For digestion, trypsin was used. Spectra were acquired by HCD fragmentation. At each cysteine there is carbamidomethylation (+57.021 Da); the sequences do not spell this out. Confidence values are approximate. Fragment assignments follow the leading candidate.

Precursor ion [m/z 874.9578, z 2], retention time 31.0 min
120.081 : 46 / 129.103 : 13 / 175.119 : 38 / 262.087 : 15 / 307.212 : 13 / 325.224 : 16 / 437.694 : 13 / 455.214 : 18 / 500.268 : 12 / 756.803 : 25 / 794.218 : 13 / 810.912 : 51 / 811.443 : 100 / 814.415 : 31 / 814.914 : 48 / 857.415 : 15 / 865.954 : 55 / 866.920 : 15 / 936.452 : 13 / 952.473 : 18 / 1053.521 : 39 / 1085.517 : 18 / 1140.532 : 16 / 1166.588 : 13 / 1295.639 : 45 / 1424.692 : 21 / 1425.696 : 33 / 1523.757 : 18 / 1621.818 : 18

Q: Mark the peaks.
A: 175.119 (y1) | 307.212 (b3-H2O) | 325.224 (b3) | 455.214 (internal PVEE) | 810.912 (y13^2+) | 865.954 (prec-H2O^2+) | 952.473 (y7) | 1053.521 (y8) | 1295.639 (y10) | 1424.692 (y11) | 1425.696 (y11 iso1) | 1523.757 (y12)

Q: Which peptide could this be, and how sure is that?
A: KPVEELTEEEKYVR - firm

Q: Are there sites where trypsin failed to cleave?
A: The number of missed sites is 1: after K11.

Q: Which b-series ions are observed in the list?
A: b3.

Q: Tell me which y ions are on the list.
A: y1, y7, y8, y10, y11, y12 and y13.